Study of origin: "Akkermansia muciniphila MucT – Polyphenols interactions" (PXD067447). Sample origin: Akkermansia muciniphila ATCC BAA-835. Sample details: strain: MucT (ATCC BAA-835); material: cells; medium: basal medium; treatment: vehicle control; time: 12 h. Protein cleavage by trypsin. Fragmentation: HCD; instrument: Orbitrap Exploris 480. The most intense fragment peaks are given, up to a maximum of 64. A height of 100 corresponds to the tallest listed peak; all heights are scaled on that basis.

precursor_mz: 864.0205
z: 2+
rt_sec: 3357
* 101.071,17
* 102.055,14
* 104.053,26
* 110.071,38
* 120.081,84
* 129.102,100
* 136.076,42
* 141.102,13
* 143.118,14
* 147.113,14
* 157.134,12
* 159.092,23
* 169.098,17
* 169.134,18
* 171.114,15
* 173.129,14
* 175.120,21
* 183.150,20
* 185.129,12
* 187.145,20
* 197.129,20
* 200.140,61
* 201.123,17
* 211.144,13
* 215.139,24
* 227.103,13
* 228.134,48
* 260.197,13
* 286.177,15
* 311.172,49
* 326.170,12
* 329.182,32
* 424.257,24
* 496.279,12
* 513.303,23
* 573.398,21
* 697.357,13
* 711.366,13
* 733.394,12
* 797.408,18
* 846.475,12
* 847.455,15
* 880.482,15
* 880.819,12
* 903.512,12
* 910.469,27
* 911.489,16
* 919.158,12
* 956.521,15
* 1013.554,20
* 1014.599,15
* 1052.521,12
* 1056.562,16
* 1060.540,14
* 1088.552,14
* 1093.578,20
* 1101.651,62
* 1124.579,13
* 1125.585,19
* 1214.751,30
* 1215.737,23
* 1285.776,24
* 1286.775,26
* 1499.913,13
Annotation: y1 +K 147.113 | y2 +I 260.197 | y5 +SLI 573.398 | y10 1101.651 | y12 +AL 1285.776 | y14 +TL 1499.913 | b2 +NI 228.134 | b3 +T 329.182 | b5 +LA 513.303 | y1-18 129.102 | b3-18 311.172 | b4-18 424.257 | b5-17 496.279 | a2 200.140 | internal TLA 286.177 | imm. Q 101.071 | imm. E 102.055 | y12 13C 1286.775
Sequences that fit:
1. NITLALSQEALSLIIK	99%
PTMs: none; Precursor error: +1.4 ppm; Cleavages seen: 8 of 15; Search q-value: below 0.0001; Protein: ATPase AAA-2 domain protein (Amuc_0059, B2ULB6); Measured neutral mass: 1726.026 Da; Residues whose order the peaks leave open: N1-I2, S7-L11, S12-I14